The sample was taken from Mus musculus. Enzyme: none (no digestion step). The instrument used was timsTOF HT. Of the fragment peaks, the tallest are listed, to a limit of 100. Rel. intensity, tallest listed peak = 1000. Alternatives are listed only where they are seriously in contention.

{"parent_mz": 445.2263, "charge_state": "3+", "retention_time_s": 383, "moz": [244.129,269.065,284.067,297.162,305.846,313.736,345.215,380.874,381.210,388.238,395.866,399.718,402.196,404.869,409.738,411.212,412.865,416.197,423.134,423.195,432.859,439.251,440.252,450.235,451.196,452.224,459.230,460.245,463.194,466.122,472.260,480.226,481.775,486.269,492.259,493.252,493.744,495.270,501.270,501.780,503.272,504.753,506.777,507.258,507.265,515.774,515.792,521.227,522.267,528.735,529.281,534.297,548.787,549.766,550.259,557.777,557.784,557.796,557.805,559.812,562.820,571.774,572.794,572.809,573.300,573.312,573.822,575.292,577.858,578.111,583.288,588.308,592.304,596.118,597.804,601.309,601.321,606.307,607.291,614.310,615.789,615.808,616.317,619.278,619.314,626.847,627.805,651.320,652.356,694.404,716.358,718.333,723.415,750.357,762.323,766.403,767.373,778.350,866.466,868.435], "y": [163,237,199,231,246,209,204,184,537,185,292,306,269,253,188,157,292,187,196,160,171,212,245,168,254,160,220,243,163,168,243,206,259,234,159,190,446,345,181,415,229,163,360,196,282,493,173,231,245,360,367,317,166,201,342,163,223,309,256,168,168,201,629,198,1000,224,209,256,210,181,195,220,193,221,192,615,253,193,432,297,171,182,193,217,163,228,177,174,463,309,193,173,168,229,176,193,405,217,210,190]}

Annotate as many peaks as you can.
575.292: y10++ | 451.196: b4 | 550.259: b5 | 459.230: b8++ | 515.774: b9++ | 572.794: b10++ | 601.309: b11++ | 767.373: y7-NH3 | 402.196: b7-NH3++ | 450.235: b8-H2O++ | 506.777: b9-H2O++ | 507.258: b9-NH3++ | 592.304: b11-H2O++ | 423.195: a4 | 522.267: a5

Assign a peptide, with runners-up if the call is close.
SPEHVNRPINGN
Reliability: near certain

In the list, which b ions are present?
b4, b5, b8, b9, b10 and b11.

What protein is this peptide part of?
Glutathione S-transferase P 2 (Gstp2, P46425), residues 196 to 207; number of other genes with the same peptide: 1.

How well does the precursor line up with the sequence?
Computed m/z 445.2251, giving +2.7 ppm error.

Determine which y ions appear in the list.
y10.